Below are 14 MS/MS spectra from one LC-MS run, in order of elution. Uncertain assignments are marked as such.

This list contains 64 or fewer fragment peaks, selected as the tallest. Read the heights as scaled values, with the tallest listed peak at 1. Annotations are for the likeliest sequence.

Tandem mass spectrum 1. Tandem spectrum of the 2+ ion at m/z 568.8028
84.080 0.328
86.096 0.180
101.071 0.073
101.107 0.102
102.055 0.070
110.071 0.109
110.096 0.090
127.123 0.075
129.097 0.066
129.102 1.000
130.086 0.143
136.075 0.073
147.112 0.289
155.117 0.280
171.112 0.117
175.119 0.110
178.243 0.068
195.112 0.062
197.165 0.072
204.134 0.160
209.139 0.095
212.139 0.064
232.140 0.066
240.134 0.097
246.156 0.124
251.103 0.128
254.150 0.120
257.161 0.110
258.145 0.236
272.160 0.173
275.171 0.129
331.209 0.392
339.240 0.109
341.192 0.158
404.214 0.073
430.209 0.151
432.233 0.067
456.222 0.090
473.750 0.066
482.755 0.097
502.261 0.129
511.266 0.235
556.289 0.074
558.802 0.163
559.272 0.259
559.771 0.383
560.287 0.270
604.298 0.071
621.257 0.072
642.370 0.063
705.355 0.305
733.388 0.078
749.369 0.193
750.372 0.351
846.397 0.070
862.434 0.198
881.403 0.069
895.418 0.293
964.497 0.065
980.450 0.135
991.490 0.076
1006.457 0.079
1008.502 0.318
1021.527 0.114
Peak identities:
147.112 → y1 +K
275.171 → y2 +Q
404.214 → y3 +E
895.418 → y7
1008.502 → y8 +I
733.388 → b6
862.434 → b7 +E
129.102 → y1-H2O
130.086 → y1-NH3
257.161 → y2-H2O
258.145 → y2-NH3
101.107 → a1
560.287 → precursor-NH3++
84.080 → imm(K-NH3)
86.096 → imm(L/I)
101.071 → imm(Q)
102.055 → imm(E)
Proposed sequence: KIM(diox)QSLEQK
Match probability: 85%
Competing matches: something unlisted [15%]
Modifications: dioxidation on M3
Order taken from the database: M3-L6

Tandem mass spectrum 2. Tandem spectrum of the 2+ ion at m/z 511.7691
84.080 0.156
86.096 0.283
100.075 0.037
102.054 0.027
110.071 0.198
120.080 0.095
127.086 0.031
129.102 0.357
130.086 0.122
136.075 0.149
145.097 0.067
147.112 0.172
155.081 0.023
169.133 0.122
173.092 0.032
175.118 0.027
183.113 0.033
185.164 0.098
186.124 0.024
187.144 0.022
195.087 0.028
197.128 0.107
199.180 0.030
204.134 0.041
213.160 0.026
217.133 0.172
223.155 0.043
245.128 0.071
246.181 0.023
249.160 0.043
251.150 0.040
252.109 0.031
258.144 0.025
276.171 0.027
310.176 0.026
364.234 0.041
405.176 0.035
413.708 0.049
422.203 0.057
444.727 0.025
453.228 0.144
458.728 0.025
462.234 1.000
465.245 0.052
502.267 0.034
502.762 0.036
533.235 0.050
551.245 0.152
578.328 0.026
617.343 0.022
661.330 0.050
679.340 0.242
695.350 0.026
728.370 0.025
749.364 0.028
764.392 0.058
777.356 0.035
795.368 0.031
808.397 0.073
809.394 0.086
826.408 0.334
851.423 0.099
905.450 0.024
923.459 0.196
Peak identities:
147.112 → y1 +K
204.134 → y2 +G
422.203 → y3 +W(diox)
551.245 → y4 +E
679.340 → y5 +K
826.408 → y6 +F
413.708 → y6++
923.459 → y7 +P
462.234 → y7++
197.128 → b2 +VP
129.102 → y1-H2O
130.086 → y1-NH3
186.124 → y2-H2O
405.176 → y3-NH3
533.235 → y4-H2O
661.330 → y5-H2O
808.397 → y6-H2O
905.450 → y7-H2O
453.228 → y7-H2O++
169.133 → a2
502.762 → precursor-H2O++
217.133 → int PF-CO
245.128 → int PF
258.144 → int KE
276.171 → int FK
502.267 → int PFKE
777.356 → int PFKEW(diox)G
84.080 → imm(K-NH3)
102.054 → imm(E)
120.080 → imm(F)
Proposed sequence: VPFKEW(diox)GK
Match probability: 90%
Modifications: dioxidation on W6
Order taken from the database: none

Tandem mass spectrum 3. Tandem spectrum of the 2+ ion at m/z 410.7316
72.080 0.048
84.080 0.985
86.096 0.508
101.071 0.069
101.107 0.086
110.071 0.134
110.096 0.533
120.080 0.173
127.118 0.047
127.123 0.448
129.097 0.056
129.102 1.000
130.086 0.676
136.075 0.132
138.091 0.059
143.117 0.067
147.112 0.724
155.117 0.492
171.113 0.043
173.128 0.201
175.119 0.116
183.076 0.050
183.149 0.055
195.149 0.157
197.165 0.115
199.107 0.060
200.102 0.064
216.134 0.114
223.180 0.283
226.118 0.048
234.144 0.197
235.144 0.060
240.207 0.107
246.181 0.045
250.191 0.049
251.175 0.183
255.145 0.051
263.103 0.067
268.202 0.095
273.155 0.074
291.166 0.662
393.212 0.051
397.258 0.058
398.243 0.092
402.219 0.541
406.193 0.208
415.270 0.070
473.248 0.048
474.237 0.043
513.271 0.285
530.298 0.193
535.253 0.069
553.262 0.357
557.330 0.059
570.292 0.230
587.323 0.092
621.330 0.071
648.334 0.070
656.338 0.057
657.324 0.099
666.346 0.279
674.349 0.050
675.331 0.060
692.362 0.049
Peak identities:
147.112 → y1 +K
234.144 → y2 +S
291.166 → y3 +G
406.193 → y4 +D
553.262 → y5 +F
666.346 → y6 +L
155.117 → b1 +(+26)-K
268.202 → b2 +L
415.270 → b3 +F
530.298 → b4 +D
587.323 → b5 +G
674.349 → b6 +S
129.102 → y1-H2O
130.086 → y1-NH3
216.134 → y2-H2O
273.155 → y3-H2O
535.253 → y5-H2O
648.334 → y6-H2O
250.191 → b2-H2O
251.175 → b2-NH3
397.258 → b3-H2O
398.243 → b3-NH3
513.271 → b4-NH3
570.292 → b5-NH3
656.338 → b6-H2O
657.324 → b6-NH3
127.123 → a1
240.207 → a2
402.219 → precursor-NH3++
263.103 → int FD
84.080 → imm(K-NH3)
86.096 → imm(L/I)
101.107 → imm(K)
120.080 → imm(F)
Proposed sequence: (+26)-KLFDGSK
Match probability: 90%
Modifications: an acetaldehyde adduct on the N-terminus
Order taken from the database: none

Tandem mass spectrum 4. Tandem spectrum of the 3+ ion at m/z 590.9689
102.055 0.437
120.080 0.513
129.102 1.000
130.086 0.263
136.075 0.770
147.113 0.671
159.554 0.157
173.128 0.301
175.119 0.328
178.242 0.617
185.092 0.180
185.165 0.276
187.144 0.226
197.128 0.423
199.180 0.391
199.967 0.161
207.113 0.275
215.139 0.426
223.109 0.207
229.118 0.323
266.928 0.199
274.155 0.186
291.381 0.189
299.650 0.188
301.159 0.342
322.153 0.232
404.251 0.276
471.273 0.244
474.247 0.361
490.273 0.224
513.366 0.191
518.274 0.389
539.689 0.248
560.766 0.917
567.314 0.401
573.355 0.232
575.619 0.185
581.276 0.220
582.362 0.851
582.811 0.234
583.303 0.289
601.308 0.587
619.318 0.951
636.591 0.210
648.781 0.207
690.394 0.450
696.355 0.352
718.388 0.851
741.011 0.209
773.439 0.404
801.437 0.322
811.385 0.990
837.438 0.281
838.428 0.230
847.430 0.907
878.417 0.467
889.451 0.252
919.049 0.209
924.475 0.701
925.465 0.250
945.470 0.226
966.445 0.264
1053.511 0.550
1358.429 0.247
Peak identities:
147.113 → y1 +K
404.251 → y3 +KE
567.314 → y4 +Y
696.355 → y5 +E
811.385 → y6 +D
924.475 → y7 +I
1053.511 → y8 +E
518.274 → b4
619.318 → b5 +T
718.388 → b6 +V
847.430 → b7 +E
129.102 → y1-H2O
130.086 → y1-NH3
601.308 → b5-H2O
301.159 → b5-H2O++
690.394 → a6
102.055 → imm(E)
120.080 → imm(F)
136.075 → imm(Y)
Proposed sequence: RP(ox)TFTVEIDEYKEK
Match probability: 70%
Competing matches: something unlisted [30%]

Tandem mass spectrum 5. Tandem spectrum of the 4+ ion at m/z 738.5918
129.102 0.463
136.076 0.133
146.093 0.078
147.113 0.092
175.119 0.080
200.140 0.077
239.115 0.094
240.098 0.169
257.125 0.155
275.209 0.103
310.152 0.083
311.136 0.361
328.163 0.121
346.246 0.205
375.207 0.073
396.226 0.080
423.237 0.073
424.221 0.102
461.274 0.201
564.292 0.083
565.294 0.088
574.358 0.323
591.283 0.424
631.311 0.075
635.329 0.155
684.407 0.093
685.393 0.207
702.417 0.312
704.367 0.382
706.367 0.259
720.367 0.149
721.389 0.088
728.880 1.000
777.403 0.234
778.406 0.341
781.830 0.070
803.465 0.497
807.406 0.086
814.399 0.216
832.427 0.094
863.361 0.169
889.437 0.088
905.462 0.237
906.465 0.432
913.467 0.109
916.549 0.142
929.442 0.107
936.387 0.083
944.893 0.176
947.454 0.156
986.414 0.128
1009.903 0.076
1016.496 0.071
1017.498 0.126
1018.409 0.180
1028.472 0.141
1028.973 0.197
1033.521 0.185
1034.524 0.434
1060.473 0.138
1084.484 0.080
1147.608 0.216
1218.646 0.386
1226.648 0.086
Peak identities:
147.113 → y1 +K
275.209 → y2 +K
346.246 → y3 +A
461.274 → y4 +D
574.358 → y5 +L
702.417 → y6 +Q
803.465 → y7 +T
916.549 → y8 +I
1226.648 → y10 +YM(ox)
807.406 → y13++ +SHY
929.442 → y15++ +DE
720.367 → b6
781.830 → b13++
863.361 → b14++ +Y
944.893 → b15++ +Y
1018.409 → b16++ +M(ox)
129.102 → y1-H2O
684.407 → y6-H2O
685.393 → y6-NH3
936.387 → b15-NH3++
1009.903 → b16-NH3++
136.076 → imm(Y)
Proposed sequence: KVM(diox)SELQDMDESHYYM(ox)ITQLDAKK
Match probability: 80%
Competing matches: KVMSELQDM(diox)DESHYYM(ox)ITQLDAKK [5%]; something unlisted [15%]

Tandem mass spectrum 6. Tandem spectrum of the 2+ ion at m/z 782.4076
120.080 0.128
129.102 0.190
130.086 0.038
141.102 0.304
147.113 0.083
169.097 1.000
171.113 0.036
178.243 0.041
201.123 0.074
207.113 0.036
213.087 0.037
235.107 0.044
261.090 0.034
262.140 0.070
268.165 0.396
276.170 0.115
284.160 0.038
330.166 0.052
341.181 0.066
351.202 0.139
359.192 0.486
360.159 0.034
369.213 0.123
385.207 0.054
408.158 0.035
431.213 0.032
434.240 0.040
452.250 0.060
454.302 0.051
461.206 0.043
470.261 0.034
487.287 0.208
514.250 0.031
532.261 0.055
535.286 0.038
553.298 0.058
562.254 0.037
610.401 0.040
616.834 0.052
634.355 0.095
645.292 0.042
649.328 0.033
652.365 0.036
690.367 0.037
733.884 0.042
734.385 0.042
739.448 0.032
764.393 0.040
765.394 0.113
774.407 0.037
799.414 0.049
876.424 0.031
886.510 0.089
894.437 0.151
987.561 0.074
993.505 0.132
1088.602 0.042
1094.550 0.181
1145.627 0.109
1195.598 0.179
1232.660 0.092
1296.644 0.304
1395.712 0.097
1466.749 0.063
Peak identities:
147.113 → y1 +K
262.140 → y2 +D
359.192 → y3 +P
487.287 → y4 +K
634.355 → y5 +F
765.394 → y6 +M
894.437 → y7 +E
993.505 → y8 +V
1094.550 → y9 +T
1195.598 → y10 +T
1296.644 → y11 +T
1395.712 → y12 +V
1466.749 → y13 +A
733.884 → y13++
169.097 → b2 +PA
268.165 → b3 +V
369.213 → b4 +T
470.261 → b5 +T
799.414 → b8 +TVE
129.102 → y1-H2O
130.086 → y1-NH3
341.181 → y3-H2O
876.424 → y7-H2O
351.202 → b4-H2O
452.250 → b5-H2O
553.298 → b6-H2O
652.365 → b7-H2O
141.102 → a2
171.113 → int AV
201.123 → int VT
213.087 → int PD
261.090 → int EM
276.170 → int FK
330.166 → int TVE
360.159 → int VEM
408.158 → int EMF
431.213 → int TTVE
461.206 → int TVEM
120.080 → imm(F)
734.385 → y13++ M+1
Proposed sequence: PAVTTTVEMFKPDK
Match probability: 99%
Modifications: none
Order taken from the database: none

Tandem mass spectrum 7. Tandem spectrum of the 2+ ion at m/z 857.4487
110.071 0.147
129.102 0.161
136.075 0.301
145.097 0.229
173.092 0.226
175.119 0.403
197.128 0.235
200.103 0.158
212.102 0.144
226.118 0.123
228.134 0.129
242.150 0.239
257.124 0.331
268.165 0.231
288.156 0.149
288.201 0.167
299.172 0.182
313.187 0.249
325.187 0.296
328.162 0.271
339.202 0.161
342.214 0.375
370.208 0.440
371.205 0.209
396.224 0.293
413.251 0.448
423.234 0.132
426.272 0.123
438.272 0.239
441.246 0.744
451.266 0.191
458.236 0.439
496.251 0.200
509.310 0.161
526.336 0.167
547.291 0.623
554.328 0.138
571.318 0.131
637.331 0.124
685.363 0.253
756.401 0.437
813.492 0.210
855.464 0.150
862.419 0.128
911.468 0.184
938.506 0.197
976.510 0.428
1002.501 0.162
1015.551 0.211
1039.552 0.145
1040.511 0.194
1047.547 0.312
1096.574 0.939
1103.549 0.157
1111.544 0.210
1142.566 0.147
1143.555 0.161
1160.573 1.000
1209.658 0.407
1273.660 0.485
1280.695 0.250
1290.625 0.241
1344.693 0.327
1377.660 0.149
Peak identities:
371.205 → y3 +SHK
458.236 → y4 +S
571.318 → y5 +L
685.363 → y6 +N
756.401 → y7 +A
855.464 → y8 +V
1002.501 → y9 +M(ox)
1103.549 → y10 +T
1160.573 → y11 +G
1273.660 → y12 +L
637.331 → y12++
1344.693 → y13 +A
242.150 → b3 +GAL
299.172 → b4 +G
370.208 → b5 +A
441.246 → b6 +A
554.328 → b7 +L
129.102 → y1-H2O
938.506 → y9-CH4SO
1039.552 → y10-CH4SO
1096.574 → y11-CH4SO
1142.566 → y11-H2O
1143.555 → y11-NH3
1209.658 → y12-CH4SO
1280.695 → y13-CH4SO
423.234 → b6-H2O
342.214 → a5
413.251 → a6
526.336 → a7
200.103 → int GAA
288.156 → int LSS
313.187 → int ALGA
110.071 → imm(H)
Proposed sequence: GALGAALGTM(ox)VANLSSHK
Match probability: 99%
Modifications: oxidation on M10
Order taken from the database: G1-L3, S16-K18

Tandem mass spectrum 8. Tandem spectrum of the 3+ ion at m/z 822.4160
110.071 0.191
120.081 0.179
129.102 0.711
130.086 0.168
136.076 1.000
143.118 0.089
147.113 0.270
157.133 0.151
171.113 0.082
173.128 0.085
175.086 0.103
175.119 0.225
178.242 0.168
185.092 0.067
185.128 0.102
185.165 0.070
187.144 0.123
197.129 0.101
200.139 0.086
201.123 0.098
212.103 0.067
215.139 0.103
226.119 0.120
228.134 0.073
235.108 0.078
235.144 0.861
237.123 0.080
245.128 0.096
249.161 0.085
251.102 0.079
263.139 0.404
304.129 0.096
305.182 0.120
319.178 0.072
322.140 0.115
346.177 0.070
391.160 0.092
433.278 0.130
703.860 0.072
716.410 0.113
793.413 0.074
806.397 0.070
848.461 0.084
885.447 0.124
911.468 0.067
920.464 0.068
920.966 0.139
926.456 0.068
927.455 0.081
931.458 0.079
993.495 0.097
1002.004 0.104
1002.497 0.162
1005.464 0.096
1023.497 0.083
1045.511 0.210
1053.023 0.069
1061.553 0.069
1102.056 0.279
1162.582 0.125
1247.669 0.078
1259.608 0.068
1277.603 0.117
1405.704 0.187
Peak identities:
147.113 → y1 +K
305.182 → y3 +GT
433.278 → y4 +K
848.461 → y8
1162.582 → y11 +DQA
1277.603 → y12 +D
1405.704 → y13 +K
920.464 → y17++
1002.004 → y18++ +Y
1045.511 → y19++ +S
1102.056 → y20++ +L
263.139 → b2 +YV
129.102 → y1-H2O
130.086 → y1-NH3
716.410 → y6-H2O
1259.608 → y12-H2O
245.128 → b2-H2O
235.144 → a2
173.128 → int LS-CO
201.123 → int LS
235.108 → int YA
251.102 → int SY
304.129 → int SYA-H2O
322.140 → int SYA
136.076 → imm(Y)
920.966 → y17++ M+1
1002.497 → y18++ M+1
Proposed sequence: YVLSYASYIKDDQAGGW(ox)VKGTK
Match probability: 70%
Competing matches: something unlisted [30%]

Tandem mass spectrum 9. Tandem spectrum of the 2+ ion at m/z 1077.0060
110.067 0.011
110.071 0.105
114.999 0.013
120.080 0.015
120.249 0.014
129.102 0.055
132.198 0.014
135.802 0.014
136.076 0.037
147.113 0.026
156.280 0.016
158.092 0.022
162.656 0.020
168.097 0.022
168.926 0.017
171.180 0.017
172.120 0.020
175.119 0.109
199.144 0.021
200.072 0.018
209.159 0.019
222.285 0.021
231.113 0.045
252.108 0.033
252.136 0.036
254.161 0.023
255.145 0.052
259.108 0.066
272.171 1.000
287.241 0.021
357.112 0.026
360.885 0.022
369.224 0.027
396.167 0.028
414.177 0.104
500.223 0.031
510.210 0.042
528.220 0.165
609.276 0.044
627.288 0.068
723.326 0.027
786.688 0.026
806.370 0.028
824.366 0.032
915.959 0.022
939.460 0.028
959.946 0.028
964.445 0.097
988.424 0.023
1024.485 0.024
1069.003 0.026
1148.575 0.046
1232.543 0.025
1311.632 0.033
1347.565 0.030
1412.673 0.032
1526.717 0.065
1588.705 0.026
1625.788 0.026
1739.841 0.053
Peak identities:
175.119 → y1 +R
272.171 → y2 +P
806.370 → y7
964.445 → y9 +GT
1148.575 → y11 +AI
1311.632 → y12 +Y
1412.673 → y13 +T
1526.717 → y14 +N
1625.788 → y15 +V
1739.841 → y16 +N
414.177 → b3 +(ac)-SFH
528.220 → b4 +N
627.288 → b5 +V
158.092 → y1-NH3
254.161 → y2-H2O
255.145 → y2-NH3
259.108 → b2-H2O
396.167 → b3-H2O
510.210 → b4-H2O
609.276 → b5-H2O
723.326 → b6-H2O
824.366 → b7-H2O
500.223 → a4
252.108 → int HN
110.071 → imm(H)
120.080 → imm(F)
136.076 → imm(Y)
Proposed sequence: (ac)-SFHNVNTYAIGTYAANDPR
Match probability: 90%
Modifications: acetylation on the N-terminus
Order taken from the database: S1-H3, A9-I10, G11-T12, Y13-D17

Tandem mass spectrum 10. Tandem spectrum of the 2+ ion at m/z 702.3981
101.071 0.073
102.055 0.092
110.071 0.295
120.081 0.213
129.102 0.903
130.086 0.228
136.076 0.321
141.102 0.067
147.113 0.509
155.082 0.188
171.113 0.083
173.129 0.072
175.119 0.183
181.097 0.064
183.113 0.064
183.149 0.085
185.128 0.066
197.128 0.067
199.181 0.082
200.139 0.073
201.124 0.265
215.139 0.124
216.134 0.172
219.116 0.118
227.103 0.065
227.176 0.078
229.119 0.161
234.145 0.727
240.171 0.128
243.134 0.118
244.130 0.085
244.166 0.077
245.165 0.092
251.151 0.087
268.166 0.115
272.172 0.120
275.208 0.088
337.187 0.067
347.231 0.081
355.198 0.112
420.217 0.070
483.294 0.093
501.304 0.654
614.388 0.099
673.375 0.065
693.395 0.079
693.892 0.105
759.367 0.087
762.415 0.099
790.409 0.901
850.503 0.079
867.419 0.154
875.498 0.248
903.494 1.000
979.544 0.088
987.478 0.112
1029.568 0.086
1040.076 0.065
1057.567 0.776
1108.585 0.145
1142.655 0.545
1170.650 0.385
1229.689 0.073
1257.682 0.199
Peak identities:
147.113 → y1 +K
234.145 → y2 +S
347.231 → y3 +I
501.304 → y5 +PG
614.388 → y6 +L
1108.585 → y10
790.409 → b6
903.494 → b7 +L
1057.567 → b9 +PG
1170.650 → b10 +I
1257.682 → b11 +S
129.102 → y1-H2O
130.086 → y1-NH3
216.134 → y2-H2O
483.294 → y5-H2O
762.415 → a6
875.498 → a7
1029.568 → a9
1142.655 → a10
1229.689 → a11
693.395 → precursor-H2O++
693.892 → precursor-NH3++
155.082 → int PG
171.113 → int GI
173.129 → int IS-CO
183.113 → int IS-H2O
197.128 → int LT-H2O
201.124 → int IS
215.139 → int LT
243.134 → int EL
268.166 → int LPG
355.198 → int PGIS
102.055 → imm(E)
136.076 → imm(Y)
Proposed sequence: (+26)-RLTYTELPGISK
Match probability: 85%
Competing matches: something unlisted [15%]
Modifications: an acetaldehyde adduct on the N-terminus
Order taken from the database: R1-L2, T3-E6, P8-G9

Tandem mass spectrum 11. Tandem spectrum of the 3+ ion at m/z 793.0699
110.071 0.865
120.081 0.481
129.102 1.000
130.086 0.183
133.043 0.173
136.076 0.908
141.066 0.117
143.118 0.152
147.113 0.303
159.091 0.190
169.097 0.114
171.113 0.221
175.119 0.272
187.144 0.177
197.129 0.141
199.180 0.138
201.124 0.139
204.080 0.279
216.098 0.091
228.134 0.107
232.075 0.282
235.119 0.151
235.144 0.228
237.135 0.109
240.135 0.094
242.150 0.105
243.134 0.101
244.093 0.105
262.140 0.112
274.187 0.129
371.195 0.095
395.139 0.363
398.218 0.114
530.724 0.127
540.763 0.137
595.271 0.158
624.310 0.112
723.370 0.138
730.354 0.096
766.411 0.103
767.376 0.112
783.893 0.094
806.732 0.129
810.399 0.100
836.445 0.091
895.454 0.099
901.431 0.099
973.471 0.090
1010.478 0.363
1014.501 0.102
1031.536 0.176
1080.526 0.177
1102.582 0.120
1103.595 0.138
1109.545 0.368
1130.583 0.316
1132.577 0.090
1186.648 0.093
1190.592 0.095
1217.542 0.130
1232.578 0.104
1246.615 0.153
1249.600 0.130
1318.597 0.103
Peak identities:
175.119 → y1 +R
274.187 → y2 +V
766.411 → y6
895.454 → y7 +E
1010.478 → y8 +D
1109.545 → y9 +V
1246.615 → y10 +H
767.376 → y13++ +TSV
730.354 → b6
1130.583 → b10
1014.501 → b9-NH3
110.071 → imm(H)
136.076 → imm(Y)
Proposed sequence: MVREDVLTSVHVDEYSLEVR via the M+1 peak
Match probability: 99%
Modifications: none
Source protein: DNA-directed RNA polymerase subunit beta (rpoB, A0A2D3LHQ5)
Residues: 788-807
Organism: Prevotella intermedia
Order taken from the database: M1-V6, T8-V10, Y15-E18

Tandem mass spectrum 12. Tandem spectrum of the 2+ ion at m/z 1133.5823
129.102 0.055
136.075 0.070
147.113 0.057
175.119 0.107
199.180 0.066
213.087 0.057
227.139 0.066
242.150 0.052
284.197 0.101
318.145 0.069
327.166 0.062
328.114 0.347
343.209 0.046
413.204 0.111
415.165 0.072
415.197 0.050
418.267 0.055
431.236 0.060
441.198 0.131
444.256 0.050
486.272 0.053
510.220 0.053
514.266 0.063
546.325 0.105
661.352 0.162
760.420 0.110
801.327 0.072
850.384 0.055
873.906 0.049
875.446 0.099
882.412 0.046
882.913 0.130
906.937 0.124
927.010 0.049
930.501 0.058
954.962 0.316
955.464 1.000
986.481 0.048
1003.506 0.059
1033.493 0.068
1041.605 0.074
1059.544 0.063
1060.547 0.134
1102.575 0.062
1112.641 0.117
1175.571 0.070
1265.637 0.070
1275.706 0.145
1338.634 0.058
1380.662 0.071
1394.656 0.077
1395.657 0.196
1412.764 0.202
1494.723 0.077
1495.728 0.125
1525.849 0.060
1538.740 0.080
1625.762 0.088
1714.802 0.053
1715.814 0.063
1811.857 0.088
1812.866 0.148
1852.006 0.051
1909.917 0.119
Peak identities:
175.119 → y1 +R
343.209 → y3 +PA
444.256 → y4 +T
1041.605 → y10
1112.641 → y11 +A
1275.706 → y12 +Y
1412.764 → y13 +H
1525.849 → y14 +I
1852.006 → y17 +PTQ
415.165 → b3 +(+26)-DLC(cam)
227.139 → a2
136.075 → imm(Y)
Proposed sequence: (+26)-DLC(cam)PTQIHYAGQTVLVTPAR
Match probability: 35%
Competing matches: something unlisted [65%]

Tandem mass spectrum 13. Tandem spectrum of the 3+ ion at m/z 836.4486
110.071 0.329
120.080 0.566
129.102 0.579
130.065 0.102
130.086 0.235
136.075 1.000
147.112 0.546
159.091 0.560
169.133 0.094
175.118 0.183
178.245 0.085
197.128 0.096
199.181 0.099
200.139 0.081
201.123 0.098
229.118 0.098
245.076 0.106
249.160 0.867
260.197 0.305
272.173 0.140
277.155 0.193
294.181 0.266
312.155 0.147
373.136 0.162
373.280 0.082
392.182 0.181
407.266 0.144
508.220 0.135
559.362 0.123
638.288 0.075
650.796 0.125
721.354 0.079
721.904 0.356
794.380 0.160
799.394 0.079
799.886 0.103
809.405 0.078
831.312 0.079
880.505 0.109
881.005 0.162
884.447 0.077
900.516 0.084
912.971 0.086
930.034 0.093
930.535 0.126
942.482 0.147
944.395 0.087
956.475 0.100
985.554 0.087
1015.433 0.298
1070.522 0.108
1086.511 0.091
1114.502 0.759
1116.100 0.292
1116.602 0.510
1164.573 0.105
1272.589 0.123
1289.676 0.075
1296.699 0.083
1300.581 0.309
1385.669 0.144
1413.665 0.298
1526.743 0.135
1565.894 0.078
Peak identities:
147.112 → y1 +K
294.181 → y2 +F
407.266 → y3 +L
880.505 → y14++
930.034 → y15++ +V
1116.100 → y18++ +DEQ
277.155 → b2 +YI
392.182 → b3 +D
129.102 → y1-H2O
130.086 → y1-NH3
985.554 → y16-NH3++
249.160 → a2
373.136 → int DEQ
120.080 → imm(F)
136.075 → imm(Y)
881.005 → y14++ M+1
930.535 → y15++ M+1
1116.602 → y18++ M+1
Proposed sequence: YIDEQVEE(me)EKNVRDILLLFK
Match probability: 10%
Competing matches: YIDEQVE(me)EEKNVRDILLLFK [10%]; YIDEQVEEE(me)KNVRDILLLFK [10%]; something unlisted [70%]

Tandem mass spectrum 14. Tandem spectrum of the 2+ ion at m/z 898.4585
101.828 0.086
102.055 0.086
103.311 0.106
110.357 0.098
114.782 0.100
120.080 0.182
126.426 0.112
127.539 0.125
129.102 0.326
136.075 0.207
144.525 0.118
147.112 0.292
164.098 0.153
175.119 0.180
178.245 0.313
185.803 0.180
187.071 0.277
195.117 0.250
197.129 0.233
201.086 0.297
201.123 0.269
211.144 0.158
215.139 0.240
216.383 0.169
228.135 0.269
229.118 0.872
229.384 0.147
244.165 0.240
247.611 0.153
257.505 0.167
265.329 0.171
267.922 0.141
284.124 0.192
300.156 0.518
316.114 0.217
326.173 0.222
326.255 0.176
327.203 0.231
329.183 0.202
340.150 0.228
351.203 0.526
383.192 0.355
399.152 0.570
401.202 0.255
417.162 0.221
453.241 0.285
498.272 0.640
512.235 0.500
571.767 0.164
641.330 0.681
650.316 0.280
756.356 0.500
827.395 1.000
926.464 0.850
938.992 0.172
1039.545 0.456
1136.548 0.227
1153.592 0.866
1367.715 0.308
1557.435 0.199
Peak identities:
147.112 → y1 +K
351.203 → y3 +GF
498.272 → y4 +F
641.330 → y5 +E(me)
756.356 → y6 +D
827.395 → y7 +A
926.464 → y8 +V
1039.545 → y9 +L
1153.592 → y10 +N
1367.715 → y12 +TI
229.118 → b2 +LD
300.156 → b3 +A
129.102 → y1-H2O
512.235 → b5-H2O
201.123 → a2
187.071 → int DA
197.129 → int TI-H2O
201.086 → int AE
215.139 → int TI
228.135 → int IN
316.114 → int DAE
327.203 → int NLV
329.183 → int TIN
417.162 → int DAET
102.055 → imm(E)
120.080 → imm(F)
Proposed sequence: LDAETINLVADE(me)FGFK
Match probability: 90%
Modifications: methylation on E12
Source protein: Translation initiation factor IF-2 (infB, A0A2D3LIT6)
Residues: 423-438
Organism: Prevotella intermedia
Order taken from the database: L1-D2, T5-I6, G14-F15

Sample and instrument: The origin of the sample is Prevotella intermedia ATCC 25611 = DSM 20706. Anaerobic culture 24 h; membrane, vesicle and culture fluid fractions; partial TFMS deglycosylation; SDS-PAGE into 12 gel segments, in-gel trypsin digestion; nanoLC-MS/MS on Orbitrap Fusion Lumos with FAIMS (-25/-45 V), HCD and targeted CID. Experimental condition: strain: ATCC 25611; medium: brain-heart infusion and tryptic soy broth with hemin, vitamin K and cysteine; time: 24 h growth. The enzyme used for digestion was trypsin. The spectra were recorded on Orbitrap Fusion Lumos.